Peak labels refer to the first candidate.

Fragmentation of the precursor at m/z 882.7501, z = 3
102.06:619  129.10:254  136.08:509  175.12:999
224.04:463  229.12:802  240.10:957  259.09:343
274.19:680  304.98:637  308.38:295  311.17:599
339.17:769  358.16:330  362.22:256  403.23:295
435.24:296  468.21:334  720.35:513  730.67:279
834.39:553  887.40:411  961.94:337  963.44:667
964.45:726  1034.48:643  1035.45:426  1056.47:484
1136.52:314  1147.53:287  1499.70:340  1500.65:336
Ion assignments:
175.12 y1
274.19 y2
403.23 y3
720.35 y6
834.39 y7
963.44 y8
1034.48 y9
240.10 b2
339.17 b3
468.21 b4
311.17 a3
229.12 internal-VE
259.09 internal-EE
358.16 internal-VEE
102.06 Imm-E
Leading candidate: [Gln->pyro-Glu]-QQVEEQINRFDELAENSTEEVR
Assignment confidence: almost certain
Mods: cyclisation to pyroglutamate on the N-terminus | Monoisotopic mass: 2645.2205 Da | Protein match: Aminopyrimidine aminohydrolase (tenA, P25052) | Protein's organism: Bacillus subtilis | Stretches of unproven order: Q1-Q2, E5-L13, S17-E19

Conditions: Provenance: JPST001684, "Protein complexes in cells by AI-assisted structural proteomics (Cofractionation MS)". Species of origin: Bacillus subtilis subsp. subtilis str. 168. The enzyme used for digestion was trypsin. Spectrometer: Q Exactive.